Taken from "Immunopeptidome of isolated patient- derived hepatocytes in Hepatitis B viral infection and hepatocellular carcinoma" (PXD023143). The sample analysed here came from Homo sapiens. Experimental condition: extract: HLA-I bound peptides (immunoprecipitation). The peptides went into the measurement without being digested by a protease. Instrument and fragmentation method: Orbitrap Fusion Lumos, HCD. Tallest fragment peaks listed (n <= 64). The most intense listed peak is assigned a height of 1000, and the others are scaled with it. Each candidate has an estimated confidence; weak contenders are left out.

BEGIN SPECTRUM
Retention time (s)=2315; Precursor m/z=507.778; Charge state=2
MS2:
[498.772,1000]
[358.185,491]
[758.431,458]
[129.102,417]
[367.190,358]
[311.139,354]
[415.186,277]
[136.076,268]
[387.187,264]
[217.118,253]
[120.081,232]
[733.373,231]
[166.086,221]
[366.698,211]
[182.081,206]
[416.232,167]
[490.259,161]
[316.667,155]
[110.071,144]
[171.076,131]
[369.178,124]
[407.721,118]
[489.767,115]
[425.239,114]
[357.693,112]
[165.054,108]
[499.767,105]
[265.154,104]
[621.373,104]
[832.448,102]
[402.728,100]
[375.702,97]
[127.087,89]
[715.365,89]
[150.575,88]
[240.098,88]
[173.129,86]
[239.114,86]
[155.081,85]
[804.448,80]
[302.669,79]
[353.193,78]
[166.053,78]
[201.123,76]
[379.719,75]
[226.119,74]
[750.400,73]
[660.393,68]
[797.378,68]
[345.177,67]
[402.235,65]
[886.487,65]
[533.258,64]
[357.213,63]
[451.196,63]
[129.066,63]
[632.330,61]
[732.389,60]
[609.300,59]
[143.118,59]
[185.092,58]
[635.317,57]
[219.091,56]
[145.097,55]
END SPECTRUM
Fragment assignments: 166.086 is y1 +F | 265.154 is y2 +V | 621.373 is y5 +RVT | 758.431 is y6 +H | 379.719 is y6^2 | 886.487 is y7 +Q | 750.400 is b6 | 375.702 is b6^2 | 425.239 is b7^2 +V | 239.114 is b2-H2O | 240.098 is b2-NH3 | 533.258 is b4-NH3 | 632.330 is b5-NH3 | 316.667 is b5-NH3^2 | 732.389 is b6-H2O | 733.373 is b6-NH3 | 366.698 is b6-H2O^2 | 367.190 is b6-NH3^2 | 832.448 is b7-NH3 | 416.232 is b7-H2O^2 | 498.772 is prec-H2O^2 | 173.129 is internal VT-CO | 201.123 is internal VT | 110.071 is H immonium | 120.081 is F immonium
Top hit: QQHRVTVF - 99%
Mods: none; Bond coverage: 5 of 7; From protein: Long-chain fatty acid transport protein 3 (SLC27A3, Q5K4L6); Residues: 365-372